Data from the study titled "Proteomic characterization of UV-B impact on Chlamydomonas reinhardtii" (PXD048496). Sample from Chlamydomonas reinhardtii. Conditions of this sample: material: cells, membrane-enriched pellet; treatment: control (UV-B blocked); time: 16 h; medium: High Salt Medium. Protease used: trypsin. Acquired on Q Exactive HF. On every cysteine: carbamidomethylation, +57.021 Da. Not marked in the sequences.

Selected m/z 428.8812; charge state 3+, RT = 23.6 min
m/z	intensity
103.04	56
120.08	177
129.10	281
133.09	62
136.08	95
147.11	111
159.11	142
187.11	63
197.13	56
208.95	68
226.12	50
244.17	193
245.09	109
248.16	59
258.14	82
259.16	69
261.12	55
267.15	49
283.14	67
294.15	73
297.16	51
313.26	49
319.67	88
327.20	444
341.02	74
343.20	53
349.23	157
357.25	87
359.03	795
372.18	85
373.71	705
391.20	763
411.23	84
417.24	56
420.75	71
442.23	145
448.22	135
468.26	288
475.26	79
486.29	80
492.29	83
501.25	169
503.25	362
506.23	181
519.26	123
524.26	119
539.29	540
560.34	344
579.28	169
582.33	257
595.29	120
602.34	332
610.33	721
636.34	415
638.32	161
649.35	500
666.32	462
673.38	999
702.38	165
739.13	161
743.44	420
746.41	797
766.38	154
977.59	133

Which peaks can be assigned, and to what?
147.11: y1
294.15: y2
391.20: y3
506.23: y4
766.38: y6
372.18: b4
519.26: b5
666.32: b6
129.10: y1-H2O
327.20: y3-CH4SO
442.23: y4-CH4SO
702.38: y6-CH4SO
448.22: y7-H2O++
501.25: b5-H2O
120.08: F immonium

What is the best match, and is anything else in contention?
AGDKFFIDPM(ox)K
Assignment confidence: confident, 99%

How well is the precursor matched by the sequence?
The calculated value is m/z 428.8813, and the resulting error is -0.2 ppm.

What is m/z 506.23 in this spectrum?
m/z: 506.23 | Ion: y4 | Description: the last 4 residues (DPMK), charge 1+

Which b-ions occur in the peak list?
b4, b5 and b6.